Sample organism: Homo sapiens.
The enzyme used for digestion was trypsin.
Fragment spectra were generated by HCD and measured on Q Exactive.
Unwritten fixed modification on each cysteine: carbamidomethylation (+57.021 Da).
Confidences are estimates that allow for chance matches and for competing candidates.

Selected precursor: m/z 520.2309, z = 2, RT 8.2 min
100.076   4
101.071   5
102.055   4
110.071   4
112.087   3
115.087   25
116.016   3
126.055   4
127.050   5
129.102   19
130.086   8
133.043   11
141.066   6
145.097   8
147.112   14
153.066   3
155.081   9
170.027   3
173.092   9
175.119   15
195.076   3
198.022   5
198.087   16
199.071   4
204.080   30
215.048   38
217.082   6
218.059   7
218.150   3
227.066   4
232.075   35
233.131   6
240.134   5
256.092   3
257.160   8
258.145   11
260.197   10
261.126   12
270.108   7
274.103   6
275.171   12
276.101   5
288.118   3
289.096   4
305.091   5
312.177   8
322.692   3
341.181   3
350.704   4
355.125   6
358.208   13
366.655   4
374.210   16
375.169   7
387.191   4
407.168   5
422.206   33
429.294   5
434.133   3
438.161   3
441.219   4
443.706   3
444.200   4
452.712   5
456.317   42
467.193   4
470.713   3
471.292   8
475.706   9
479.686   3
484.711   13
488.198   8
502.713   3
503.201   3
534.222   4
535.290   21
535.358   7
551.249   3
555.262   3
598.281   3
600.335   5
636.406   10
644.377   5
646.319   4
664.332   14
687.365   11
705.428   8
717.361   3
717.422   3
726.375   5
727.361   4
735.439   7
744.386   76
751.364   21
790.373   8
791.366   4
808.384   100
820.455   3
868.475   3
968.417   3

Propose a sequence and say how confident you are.
ACGSEIM[+15.9949]QK (confidence 99%)

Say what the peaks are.
imm(Q) = 101.071 | imm(E) = 102.055 | y1-18 = 129.102 | y1-17 = 130.086 | imm(C(cam)) = 133.043 | y1 = 147.112 | a2 = 204.080 | b2 = 232.075 | internal GSE-18 = 256.092 | y2-18 = 257.160 | y2-17 = 258.145 | internal GSE = 274.103 | y2 = 275.171 | b3 = 289.096 | internal CGS = 305.091 | y3-64 = 358.208 | y3 = 422.206 | internal CGSE = 434.133 | y8-64^2 = 452.712 | y4-64 = 471.292 | y8-18^2 = 475.706 | y8^2 = 484.711 | y4 = 535.290 | y5-64 = 600.335 | y5-18 = 646.319 | y5 = 664.332 | y6-64 = 687.365 | y7-64 = 744.386 | y6 = 751.364 | y7-18 = 790.373 | y7-17 = 791.366 | y7 = 808.384 | y8 = 968.417

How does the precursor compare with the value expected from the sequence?
With a calculated m/z of 520.2310, the error comes to -0.2 ppm.

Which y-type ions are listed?
y1, y2, y3, y4, y5, y6, y7 and y8.

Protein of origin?
Desmoplakin (DSP, P15924), residues 1279 to 1287.

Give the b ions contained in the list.
b2 and b3.